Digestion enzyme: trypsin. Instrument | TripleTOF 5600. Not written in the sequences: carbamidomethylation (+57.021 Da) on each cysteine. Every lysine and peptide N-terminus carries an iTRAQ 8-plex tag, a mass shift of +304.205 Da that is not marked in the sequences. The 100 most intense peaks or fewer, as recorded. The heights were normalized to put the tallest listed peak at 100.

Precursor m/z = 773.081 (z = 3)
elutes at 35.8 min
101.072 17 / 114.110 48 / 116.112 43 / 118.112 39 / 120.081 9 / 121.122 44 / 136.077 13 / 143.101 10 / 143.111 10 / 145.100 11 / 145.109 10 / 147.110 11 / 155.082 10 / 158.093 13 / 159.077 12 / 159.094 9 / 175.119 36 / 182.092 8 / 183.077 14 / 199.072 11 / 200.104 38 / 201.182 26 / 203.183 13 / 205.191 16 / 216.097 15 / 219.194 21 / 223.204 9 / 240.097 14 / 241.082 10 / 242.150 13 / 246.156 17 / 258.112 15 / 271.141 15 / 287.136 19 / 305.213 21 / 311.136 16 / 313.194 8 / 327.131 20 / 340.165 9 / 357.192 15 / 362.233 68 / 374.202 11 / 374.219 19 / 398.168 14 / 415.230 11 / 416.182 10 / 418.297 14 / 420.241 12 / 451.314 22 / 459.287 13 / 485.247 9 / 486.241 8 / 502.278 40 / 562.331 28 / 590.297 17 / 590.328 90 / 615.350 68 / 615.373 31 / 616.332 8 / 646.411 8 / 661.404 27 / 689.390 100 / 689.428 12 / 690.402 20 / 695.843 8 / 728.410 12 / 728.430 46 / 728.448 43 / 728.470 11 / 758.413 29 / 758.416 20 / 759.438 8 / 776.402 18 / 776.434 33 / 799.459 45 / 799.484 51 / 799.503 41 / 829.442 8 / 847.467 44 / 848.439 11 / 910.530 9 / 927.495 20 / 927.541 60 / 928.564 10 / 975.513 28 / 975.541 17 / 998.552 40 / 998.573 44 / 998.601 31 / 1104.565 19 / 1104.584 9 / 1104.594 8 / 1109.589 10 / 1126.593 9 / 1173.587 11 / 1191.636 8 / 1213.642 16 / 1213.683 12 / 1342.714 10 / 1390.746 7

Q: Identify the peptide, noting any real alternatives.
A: GPMVSAQESQAQAILQQAR [highly likely]

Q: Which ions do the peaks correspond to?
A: 101.072 is imm Q; 114.110 is reporter ion; 116.112 is reporter ion; 118.112 is reporter ion; 121.122 is reporter ion; 158.093 is y1-NH3; 159.077 is int SA; 175.119 is y1; 200.104 is int AQ; 216.097 is int SQ; 242.150 is int LQ; 246.156 is y2; 271.141 is int AQA; 287.136 is int SAQ; 305.213 is whole tag; 357.192 is y3-NH3; 362.233 is b1; 374.219 is y3; 416.182 is int SAQE; 459.287 is b2; 485.247 is y4-NH3; 486.241 is int PMVSA; 502.278 is y4; 562.331 is a3; 590.328 is b3; 615.350 is y5; 661.404 is a4; 689.390 is b4; 728.448 is y6; 758.416 is b5-H2O; 776.434 is b5; 799.484 is y7; 829.442 is b6-H2O; 847.467 is b6; 910.530 is y8-NH3; 927.541 is y8; 975.513 is b7; 998.573 is y9; 1104.565 is b8; 1109.589 is y10-NH3; 1173.587 is b9-H2O; 1213.683 is y11; 1342.714 is y12